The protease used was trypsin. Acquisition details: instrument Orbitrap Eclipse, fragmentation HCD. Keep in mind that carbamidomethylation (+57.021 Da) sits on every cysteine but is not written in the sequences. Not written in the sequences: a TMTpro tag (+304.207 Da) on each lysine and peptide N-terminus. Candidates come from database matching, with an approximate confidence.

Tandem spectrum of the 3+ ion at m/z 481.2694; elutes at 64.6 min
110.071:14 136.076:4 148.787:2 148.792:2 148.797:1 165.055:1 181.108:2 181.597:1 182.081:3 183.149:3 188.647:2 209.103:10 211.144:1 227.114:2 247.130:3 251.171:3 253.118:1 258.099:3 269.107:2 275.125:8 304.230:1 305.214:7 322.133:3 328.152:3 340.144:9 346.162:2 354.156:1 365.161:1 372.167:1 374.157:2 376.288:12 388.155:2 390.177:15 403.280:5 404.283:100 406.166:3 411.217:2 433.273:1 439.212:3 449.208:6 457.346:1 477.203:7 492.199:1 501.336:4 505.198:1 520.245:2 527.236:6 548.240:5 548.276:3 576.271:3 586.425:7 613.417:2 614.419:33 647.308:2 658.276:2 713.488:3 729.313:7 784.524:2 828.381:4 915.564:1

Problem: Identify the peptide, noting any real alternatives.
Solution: VPLVAMHHAY
Match confidence: 0.99

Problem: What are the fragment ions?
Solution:
110.071	Imm-H
136.076	Imm-Y
181.108	int HA-CO
182.081	y1
183.149	int PL-CO
209.103	int HA
211.144	int PL
247.130	int HH-CO
253.118	y2
269.107	int MH
275.125	int HH
305.214	whole tag
340.144	int AMH
346.162	int HHA
365.161	y6²⁺
372.167	y3-H2O
376.288	a1
390.177	y3
404.283	b1
406.166	int MHH
439.212	int VAMH
477.203	int AMHH
501.336	b2
527.236	y4
586.425	a3
614.419	b3
658.276	y5
713.488	b4
729.313	y6
784.524	b5
828.381	y7
915.564	b6

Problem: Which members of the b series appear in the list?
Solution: b1, b2, b3, b4, b5 and b6.

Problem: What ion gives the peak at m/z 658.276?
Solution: At m/z 658.276: y5, corresponding to the last 5 residues (MHHAY), charge 1+.

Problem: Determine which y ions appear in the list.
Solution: y1, y2, y3, y4, y5, y6 and y7.